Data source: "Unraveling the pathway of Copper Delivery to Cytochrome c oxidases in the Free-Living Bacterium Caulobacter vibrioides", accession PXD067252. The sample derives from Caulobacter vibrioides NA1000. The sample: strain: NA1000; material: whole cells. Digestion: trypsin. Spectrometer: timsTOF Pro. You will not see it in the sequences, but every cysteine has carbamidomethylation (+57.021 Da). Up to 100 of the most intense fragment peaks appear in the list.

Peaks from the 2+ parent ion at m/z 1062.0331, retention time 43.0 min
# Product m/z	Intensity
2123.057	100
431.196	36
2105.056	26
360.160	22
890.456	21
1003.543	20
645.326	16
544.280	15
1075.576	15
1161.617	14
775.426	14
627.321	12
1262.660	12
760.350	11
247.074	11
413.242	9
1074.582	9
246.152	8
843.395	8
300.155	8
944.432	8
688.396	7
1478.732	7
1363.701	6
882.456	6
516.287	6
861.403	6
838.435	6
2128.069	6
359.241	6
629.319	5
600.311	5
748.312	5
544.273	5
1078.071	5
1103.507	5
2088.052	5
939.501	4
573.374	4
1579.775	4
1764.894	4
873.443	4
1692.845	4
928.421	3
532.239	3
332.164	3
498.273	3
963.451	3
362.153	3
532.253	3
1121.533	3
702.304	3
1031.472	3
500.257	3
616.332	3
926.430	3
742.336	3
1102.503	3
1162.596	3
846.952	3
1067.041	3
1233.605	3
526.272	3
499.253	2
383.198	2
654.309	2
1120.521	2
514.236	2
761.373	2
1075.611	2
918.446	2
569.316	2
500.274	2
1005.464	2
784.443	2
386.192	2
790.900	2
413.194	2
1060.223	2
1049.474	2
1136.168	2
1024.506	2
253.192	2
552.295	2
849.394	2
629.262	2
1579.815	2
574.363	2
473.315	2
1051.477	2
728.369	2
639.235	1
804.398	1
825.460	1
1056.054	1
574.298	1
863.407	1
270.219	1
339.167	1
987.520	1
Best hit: MDLALTDTTSALDSDTLIAR, confident
Modifications: none
Molecular formula: C88H151N23O35S
Error: +2.5 ppm
Residues whose order the peaks leave open: M1-D2, T16-L17, A19-R20
Fragment annotation:
246.152: y2
247.074: b2
300.155: int DLA
332.164: a3
359.241: y3
360.160: b3
413.242: int DLAL
431.196: b4
516.287: a5
526.272: b5-H2O
544.280: b5
573.374: y5
627.321: b6-H2O
645.326: b6
688.396: y6
742.336: b7-H2O
760.350: b7
775.426: y7
838.435: y16-NH3++
843.395: b8-H2O
846.952: y16++
861.403: b8
873.443: y8-NH3
882.456: y17++
890.456: y8
944.432: b9-H2O
987.520: y19-H2O++
1003.543: y9
1031.472: b10-H2O
1049.474: b10
1074.582: y10
1102.503: b11-H2O
1120.521: b11
1121.533: b11 iso1
1161.617: y11
1233.605: b12
1262.660: y12
1363.701: y13
1478.732: y14
1579.775: y15
1692.845: y16
2123.057: prec